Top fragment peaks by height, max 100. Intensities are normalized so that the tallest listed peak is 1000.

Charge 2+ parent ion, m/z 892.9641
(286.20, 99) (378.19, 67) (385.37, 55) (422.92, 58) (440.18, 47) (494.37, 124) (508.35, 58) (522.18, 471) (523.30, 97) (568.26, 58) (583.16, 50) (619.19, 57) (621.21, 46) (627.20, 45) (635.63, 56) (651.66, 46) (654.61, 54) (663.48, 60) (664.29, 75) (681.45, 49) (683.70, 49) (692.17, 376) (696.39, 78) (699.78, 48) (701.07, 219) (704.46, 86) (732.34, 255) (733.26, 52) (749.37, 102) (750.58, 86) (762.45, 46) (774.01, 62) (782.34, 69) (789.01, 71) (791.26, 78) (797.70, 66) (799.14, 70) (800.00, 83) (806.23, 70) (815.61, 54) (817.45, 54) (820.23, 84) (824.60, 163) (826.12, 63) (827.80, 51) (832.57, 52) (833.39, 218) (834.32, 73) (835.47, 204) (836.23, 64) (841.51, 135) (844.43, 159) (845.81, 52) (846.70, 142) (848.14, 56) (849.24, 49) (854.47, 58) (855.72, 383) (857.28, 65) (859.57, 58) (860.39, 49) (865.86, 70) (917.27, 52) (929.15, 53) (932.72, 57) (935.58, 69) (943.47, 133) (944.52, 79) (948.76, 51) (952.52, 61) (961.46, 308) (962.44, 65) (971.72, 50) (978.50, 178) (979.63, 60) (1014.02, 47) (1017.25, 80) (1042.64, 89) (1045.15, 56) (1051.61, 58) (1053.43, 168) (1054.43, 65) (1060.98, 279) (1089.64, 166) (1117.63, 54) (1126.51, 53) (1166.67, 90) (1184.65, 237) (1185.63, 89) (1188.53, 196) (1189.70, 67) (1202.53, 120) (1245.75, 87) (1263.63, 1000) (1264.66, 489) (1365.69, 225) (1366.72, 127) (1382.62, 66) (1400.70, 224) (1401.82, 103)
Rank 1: DAVVHPITQKLYSEGAG
Confidence in the match: very strong
PTMs: none
Formula: C79H125N21O26
Calculated mass: 1783.9105 Da
Explained intensity: 53%
Protein match: Endoplasmic reticulum chaperone BiP (bip1, P36604)
Location: 630-646
Species: Schizosaccharomyces pombe
Precursor neutral mass: 1783.914 Da
Labelled peaks: 286.20 b3, 522.18 b5, 523.30 b5 13C, 583.16 y6, 619.19 b6, 696.39 y7, 701.07 y13++, 704.46 a7, 732.34 b7, 733.26 b7 13C, 800.00 y15++, 833.39 b8, 834.32 b8 13C, 835.47 y16++, 855.72 b16++, 943.47 b9-H2O, 952.52 y9, 961.46 b9, 962.44 b9 13C, 1053.43 y10, 1054.43 y10 13C, 1089.64 b10, 1166.67 y11, 1184.65 b11-H2O, 1202.53 b11, 1263.63 y12, 1264.66 y12 13C, 1365.69 b12, 1366.72 b12 13C, 1382.62 y13-H2O, 1400.70 y13, 1401.82 y13 13C

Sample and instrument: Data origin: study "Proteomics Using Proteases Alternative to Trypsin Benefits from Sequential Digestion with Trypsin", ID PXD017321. The sample was prepared from Schizosaccharomyces pombe OY26. Spectra were acquired by CID fragmentation; the instrument was LTQ Orbitrap Elite. The fragment scans are low resolution (about ±0.5 m/z).